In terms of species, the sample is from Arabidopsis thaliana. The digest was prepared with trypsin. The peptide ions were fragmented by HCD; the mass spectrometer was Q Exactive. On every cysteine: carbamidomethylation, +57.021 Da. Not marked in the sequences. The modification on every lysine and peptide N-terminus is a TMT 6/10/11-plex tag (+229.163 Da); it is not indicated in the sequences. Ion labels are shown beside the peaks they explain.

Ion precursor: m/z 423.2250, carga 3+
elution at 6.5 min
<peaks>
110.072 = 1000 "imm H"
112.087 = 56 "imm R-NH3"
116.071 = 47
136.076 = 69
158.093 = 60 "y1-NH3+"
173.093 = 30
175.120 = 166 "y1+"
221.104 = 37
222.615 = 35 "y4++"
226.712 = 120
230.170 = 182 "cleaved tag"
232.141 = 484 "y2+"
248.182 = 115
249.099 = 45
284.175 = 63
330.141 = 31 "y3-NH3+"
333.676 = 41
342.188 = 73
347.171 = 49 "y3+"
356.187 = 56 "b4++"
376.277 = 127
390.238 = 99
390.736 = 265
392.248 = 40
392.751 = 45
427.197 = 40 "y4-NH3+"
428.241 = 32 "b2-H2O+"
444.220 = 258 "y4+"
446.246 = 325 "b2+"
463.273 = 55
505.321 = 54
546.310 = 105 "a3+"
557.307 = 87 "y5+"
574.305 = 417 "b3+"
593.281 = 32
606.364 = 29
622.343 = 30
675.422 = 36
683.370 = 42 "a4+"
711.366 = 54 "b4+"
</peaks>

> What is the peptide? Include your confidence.
TDQHLPDGR, 90%

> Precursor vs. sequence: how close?
Calculation gives m/z 423.2246, hence an error of +1.0 ppm.

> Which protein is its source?
1,4-alpha-glucan-branching enzyme 2-1, chloroplastic/amyloplastic (SBE2.1, O23647), residues 682 to 690 (shared; other genes: 2).